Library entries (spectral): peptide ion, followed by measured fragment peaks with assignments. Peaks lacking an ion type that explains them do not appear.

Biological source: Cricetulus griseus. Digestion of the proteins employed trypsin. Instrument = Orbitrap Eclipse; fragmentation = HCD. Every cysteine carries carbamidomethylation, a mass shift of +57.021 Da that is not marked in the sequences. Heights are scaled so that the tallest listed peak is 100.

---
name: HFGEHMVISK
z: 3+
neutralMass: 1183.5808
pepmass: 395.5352
peaks:
  110.071: 100  # H immonium
  120.081: 22  # F immonium
  129.102: 81  # y1-H2O
  130.086: 37  # y1-NH3
  147.113: 38  # y1
  173.129: 8  # IS-CO internal
  201.124: 9  # IS internal
  203.122: 10  # MV-CO internal
  216.135: 10  # y2-H2O
  231.116: 9  # MV internal
  234.145: 41  # y2
  257.140: 12  # a2
  285.135: 19  # b2
  304.633: 59  # b5++
  347.230: 16  # y3
  357.703: 7  # y6++
  370.154: 42  # b6++
  419.688: 21  # b7++
  443.204: 9  # a4
  446.298: 12  # y4
  471.200: 41  # b4
  524.269: 6  # y9++
  577.339: 9  # y5
  580.264: 10  # a5
  608.259: 46  # b5
  739.299: 11  # b6
Est. probability: 99%